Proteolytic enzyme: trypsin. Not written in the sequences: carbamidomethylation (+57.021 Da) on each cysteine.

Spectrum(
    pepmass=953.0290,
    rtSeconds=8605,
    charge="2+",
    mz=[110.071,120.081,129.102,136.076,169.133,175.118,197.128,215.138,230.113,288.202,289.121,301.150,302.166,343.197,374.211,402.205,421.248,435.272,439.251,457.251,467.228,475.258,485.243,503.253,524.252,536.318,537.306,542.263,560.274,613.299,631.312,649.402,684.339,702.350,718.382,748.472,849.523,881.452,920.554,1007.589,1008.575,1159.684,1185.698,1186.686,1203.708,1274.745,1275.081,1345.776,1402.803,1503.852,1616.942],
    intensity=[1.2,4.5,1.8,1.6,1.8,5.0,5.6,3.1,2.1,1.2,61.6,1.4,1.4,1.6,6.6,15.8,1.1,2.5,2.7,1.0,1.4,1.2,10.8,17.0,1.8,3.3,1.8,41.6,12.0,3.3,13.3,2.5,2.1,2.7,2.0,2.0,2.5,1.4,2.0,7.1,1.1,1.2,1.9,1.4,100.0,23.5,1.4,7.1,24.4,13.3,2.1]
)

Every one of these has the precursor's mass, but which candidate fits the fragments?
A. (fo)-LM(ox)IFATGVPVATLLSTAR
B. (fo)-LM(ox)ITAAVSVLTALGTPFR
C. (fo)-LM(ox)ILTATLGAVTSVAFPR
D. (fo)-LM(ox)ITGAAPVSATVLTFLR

D
Matched b and y ions stand at 5 for A, 7 for B, 5 for C and 21 for D.

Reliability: 90%
Marked peaks: 175.118 -> y1 | 288.202 -> y2 | 435.272 -> y3 | 536.318 -> y4 | 649.402 -> y5 | 748.472 -> y6 | 849.523 -> y7 | 920.554 -> y8 | 1007.589 -> y9 | 1203.708 -> y11 | 1274.745 -> y12 | 1345.776 -> y13 | 1402.803 -> y14 | 1503.852 -> y15 | 1616.942 -> y16 | 289.121 -> b2 | 402.205 -> b3 | 503.253 -> b4 | 560.274 -> b5 | 631.312 -> b6 | 702.350 -> b7 | 1185.698 -> y11-H2O | 1186.686 -> y11-NH3 | 439.251 -> b4-CH4SO | 485.243 -> b4-H2O | 542.263 -> b5-H2O | 613.299 -> b6-H2O | 684.339 -> b7-H2O | 374.211 -> a3 | 475.258 -> a4 | 169.133 -> int(PV-CO) | 197.128 -> int(PV) | 215.138 -> int(IT) | 230.113 -> int(TGA) | 301.150 -> int(TGAA) | 343.197 -> int(ITGA) | 120.081 -> imm F